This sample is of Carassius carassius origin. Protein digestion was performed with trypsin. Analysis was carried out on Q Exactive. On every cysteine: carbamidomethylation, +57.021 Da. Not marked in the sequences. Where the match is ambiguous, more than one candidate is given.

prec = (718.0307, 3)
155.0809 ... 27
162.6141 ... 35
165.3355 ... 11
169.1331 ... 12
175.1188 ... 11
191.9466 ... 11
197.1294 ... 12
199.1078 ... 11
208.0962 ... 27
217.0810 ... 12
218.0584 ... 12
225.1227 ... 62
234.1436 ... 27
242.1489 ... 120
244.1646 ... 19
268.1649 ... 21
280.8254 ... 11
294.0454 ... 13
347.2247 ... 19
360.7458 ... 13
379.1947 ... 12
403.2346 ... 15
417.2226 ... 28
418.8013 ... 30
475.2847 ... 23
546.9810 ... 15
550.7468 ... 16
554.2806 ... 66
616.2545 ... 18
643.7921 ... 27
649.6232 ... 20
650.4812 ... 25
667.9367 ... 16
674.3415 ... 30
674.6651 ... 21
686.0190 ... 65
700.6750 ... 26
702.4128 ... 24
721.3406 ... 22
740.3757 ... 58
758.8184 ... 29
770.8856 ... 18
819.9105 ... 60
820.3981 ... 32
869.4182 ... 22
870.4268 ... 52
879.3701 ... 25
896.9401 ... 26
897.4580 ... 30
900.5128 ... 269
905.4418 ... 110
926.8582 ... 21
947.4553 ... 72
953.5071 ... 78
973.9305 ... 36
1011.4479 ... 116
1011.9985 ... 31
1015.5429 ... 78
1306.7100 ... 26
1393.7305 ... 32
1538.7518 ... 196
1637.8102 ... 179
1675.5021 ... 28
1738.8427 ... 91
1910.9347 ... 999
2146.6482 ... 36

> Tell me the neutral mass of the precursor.
Multiplying (m/z − 1.00728) by 3 gives a neutral mass of 2151.070 Da.

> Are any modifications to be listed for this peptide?
No, there is none to report.

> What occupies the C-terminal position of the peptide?
Lysine, written K.

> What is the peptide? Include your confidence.
- LQTATDESYKDPTNIQLSK | 99%

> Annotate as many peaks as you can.
199.1078 int PT, 217.0810 int TD, 225.1227 b2-NH3, 234.1436 y2, 242.1489 b2, 347.2247 y3, 379.1947 int SYK, 475.2847 y4, 702.4128 y6, 896.9401 y16-NH3²⁺, 900.5128 y8, 905.4418 y16²⁺, 947.4553 y17-NH3²⁺, 1015.5429 y9, 1306.7100 y11, 1393.7305 y12, 1637.8102 y14, 1738.8427 y15, 1910.9347 y17